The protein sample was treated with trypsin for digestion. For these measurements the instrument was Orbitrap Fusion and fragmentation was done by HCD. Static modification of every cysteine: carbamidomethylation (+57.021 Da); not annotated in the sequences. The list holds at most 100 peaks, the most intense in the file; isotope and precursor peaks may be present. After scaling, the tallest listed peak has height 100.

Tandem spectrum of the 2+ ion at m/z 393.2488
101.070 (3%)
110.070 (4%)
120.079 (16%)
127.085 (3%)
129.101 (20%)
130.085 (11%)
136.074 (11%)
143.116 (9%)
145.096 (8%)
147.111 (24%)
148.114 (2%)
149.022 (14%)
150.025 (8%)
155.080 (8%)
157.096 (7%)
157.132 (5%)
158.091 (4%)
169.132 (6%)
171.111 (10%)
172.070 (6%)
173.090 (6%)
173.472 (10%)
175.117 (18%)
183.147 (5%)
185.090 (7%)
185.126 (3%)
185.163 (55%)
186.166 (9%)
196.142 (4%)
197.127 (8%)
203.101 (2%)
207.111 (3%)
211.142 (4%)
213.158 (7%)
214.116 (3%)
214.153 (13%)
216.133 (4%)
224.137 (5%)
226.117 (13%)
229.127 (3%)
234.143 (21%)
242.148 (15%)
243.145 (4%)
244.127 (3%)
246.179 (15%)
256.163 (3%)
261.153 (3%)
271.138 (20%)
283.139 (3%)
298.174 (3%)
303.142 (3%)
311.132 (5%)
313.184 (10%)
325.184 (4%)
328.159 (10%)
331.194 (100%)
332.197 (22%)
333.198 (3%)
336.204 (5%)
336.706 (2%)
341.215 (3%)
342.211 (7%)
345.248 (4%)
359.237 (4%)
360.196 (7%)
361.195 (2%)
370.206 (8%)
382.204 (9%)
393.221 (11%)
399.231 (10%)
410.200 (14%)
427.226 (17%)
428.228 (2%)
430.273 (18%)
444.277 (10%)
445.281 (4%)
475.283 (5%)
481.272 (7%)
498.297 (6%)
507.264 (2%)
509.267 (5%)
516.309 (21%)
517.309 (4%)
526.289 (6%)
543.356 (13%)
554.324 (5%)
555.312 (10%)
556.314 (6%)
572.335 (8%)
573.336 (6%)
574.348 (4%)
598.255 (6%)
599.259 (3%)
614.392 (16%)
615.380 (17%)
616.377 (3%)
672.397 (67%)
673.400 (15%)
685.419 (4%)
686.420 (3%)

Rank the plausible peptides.
#1 IGVGNVVK, probability 0.99

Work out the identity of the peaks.
672.397 y7
147.111 y1
516.309 y5
129.101 y1-H2O
615.380 y6
673.400 y7 13C
246.179 y2
130.085 y1-NH3
171.111 b2
143.116 a2
517.309 y5 13C
345.248 y3
148.114 y1 13C